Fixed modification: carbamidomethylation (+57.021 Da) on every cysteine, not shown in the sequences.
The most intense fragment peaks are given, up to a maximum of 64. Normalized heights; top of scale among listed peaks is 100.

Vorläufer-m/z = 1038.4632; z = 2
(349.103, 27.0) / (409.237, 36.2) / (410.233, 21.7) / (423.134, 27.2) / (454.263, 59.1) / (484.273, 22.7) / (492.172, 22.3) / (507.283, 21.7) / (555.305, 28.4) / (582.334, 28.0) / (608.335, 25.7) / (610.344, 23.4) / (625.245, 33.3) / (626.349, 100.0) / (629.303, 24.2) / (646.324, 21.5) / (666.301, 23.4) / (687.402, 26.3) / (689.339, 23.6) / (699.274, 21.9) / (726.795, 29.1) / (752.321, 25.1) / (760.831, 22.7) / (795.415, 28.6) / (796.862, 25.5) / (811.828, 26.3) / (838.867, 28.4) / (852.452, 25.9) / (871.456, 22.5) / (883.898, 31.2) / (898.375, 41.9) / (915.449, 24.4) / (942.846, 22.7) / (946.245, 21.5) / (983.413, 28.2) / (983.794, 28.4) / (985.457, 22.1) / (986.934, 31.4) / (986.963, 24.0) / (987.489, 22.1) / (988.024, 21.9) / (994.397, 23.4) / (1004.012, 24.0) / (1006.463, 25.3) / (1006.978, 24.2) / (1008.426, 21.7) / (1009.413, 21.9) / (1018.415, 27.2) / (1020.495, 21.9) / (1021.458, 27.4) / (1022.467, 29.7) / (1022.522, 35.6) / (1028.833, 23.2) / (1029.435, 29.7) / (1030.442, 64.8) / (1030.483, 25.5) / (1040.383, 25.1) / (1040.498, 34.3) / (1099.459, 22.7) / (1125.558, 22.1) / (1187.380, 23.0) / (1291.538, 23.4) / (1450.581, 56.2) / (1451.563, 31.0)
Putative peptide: no reliable match

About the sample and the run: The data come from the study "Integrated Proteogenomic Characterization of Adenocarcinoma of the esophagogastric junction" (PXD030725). Sample source (organism): Homo sapiens. Conditions of this sample: material: esophagogastric junction tissue. Cleaved with trypsin. The data come from autoflex.